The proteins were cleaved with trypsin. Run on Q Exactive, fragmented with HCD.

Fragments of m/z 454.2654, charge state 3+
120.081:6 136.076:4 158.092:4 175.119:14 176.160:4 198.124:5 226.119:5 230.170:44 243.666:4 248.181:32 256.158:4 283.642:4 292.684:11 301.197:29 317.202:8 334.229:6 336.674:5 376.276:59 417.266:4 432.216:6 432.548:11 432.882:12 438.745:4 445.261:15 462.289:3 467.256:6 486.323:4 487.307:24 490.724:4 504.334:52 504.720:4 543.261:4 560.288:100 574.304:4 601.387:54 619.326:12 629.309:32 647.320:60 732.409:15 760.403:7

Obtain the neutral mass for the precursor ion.
The value is 1359.774 Da, the product of (m/z − 1.00728) and 3.

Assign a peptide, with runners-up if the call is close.
[TMT6plex]-SQDSLPQK[TMT6plex] (0.99)

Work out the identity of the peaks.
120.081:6[unassigned] 136.076:4[unassigned] 158.092:4[unassigned] 175.119:14[unassigned] 176.160:4[unassigned] 198.124:5[int. PQ-CO] 226.119:5[int. PQ] 230.170:44[tag ion] 243.666:4[unassigned] 248.181:32[unassigned] 256.158:4[unassigned] 283.642:4[unassigned] 292.684:11[y3-NH3++] 301.197:29[y3++] 317.202:8[b1] 334.229:6[unassigned] 336.674:5[unassigned] 376.276:59[y1] 417.266:4[a2] 432.216:6[unassigned] 432.548:11[unassigned] 432.882:12[unassigned] 438.745:4[unassigned] 445.261:15[b2] 462.289:3[unassigned] 467.256:6[unassigned] 486.323:4[y2-H2O] 487.307:24[y2-NH3] 490.724:4[unassigned] 504.334:52[y2] 504.720:4[unassigned] 543.261:4[b3-NH3] 560.288:100[b3] 574.304:4[unassigned] 601.387:54[y3] 619.326:12[a4] 629.309:32[b4-H2O] 647.320:60[b4] 732.409:15[a5] 760.403:7[b5]

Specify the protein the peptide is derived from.
Alpha-mannosidase 2 (MAN2A1, Q16706), residues 631 to 638.